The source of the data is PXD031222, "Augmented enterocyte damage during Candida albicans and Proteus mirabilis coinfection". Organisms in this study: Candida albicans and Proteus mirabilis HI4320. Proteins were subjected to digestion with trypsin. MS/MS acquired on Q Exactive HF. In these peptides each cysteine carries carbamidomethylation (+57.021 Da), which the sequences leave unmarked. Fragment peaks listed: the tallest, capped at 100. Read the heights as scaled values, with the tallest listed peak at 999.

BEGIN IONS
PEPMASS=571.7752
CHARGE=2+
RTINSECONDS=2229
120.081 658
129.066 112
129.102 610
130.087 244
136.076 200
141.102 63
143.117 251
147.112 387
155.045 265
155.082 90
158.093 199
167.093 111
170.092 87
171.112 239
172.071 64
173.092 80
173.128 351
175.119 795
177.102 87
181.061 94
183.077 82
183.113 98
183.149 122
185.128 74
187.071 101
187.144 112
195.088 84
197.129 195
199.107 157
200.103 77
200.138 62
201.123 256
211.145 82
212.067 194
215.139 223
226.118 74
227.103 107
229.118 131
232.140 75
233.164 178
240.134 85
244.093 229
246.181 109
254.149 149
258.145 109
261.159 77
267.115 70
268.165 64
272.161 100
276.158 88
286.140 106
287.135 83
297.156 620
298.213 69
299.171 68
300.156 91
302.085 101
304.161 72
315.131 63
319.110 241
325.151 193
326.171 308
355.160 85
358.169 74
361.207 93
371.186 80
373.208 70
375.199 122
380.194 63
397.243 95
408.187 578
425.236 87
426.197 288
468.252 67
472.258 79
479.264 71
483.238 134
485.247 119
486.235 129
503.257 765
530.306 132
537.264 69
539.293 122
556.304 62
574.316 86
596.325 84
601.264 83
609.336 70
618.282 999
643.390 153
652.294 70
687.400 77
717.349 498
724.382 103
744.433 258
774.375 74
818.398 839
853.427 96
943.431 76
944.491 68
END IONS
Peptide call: GN[Ammonia-loss]GITVDQAER
Chance of being right: 70%
Precursor neutral mass: 1141.536 Da
Ion assignments: 175.119 y1, 304.161 y2, 375.199 y3, 503.257 y4, 618.282 y5, 717.349 y6, 818.398 y7, 155.045 b2, 212.067 b3, 325.151 b4, 426.197 b5, 158.093 y1-NH3, 287.135 y2-NH3, 358.169 y3-NH3, 485.247 y4-H2O, 486.235 y4-NH3, 601.264 y5-NH3, 408.187 b5-H2O, 297.156 a4, 254.149 internal-GIT-H2O, 272.161 internal-GIT, 315.131 internal-DQA